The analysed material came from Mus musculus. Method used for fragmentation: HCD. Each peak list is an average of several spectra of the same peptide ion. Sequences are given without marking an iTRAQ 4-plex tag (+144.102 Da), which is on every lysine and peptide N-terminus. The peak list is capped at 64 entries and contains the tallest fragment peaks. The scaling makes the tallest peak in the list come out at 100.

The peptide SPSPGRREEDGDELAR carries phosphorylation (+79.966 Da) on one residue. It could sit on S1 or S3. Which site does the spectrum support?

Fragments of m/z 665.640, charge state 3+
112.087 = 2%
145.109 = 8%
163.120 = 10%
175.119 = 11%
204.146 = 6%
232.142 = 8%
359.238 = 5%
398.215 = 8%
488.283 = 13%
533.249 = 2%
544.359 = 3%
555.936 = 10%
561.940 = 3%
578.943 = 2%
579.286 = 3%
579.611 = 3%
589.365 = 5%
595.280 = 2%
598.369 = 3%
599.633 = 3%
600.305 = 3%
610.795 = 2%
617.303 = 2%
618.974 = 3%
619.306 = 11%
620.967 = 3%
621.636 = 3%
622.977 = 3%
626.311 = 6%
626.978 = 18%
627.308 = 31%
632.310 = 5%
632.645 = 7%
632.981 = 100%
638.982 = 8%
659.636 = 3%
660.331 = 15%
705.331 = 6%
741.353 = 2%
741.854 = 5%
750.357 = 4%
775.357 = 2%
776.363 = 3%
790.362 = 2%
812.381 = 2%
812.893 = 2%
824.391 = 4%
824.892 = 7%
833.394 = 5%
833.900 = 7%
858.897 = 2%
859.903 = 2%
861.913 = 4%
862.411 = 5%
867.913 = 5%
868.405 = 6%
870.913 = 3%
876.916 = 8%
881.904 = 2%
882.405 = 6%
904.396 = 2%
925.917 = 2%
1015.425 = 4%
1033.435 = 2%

Site = S3; peptide = SPS[+79.9663]PGRREEDGDELAR. The ion evidence from b1 at 232.142 and y15(2+) at 882.405 matches a modified S3 and not a modification on S1.

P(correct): 98%
Explained peaks:
- prec-H3PO4(3+), 632.981
- y6, 660.331
- y4, 488.283
- y1, 175.119
- b10-H3PO4(2+), 619.306
- b1, 232.142
- cleaved tag, 145.109
- b3-H3PO4, 398.215
- y15-H3PO4(2+)+i, 833.900
- a1, 204.146
- b12-H3PO4(2+), 705.331
- y15(2+), 882.405
- y13-NH3(2+), 741.854
- y15-H3PO4(2+), 833.394
- b15-H3PO4(2+)+i, 862.411
- y3, 359.238
- y13(2+), 750.357
- y9-H2O, 1015.425
- b15-H3PO4(2+), 861.913
- prec-H2O(3+), 659.636
- y8, 904.396
- b9(2+), 610.795
- y13-H2O(2+), 741.353
- y7, 775.357
- y10(2+), 595.280
- y9, 1033.435
- immonium R-NH3, 112.087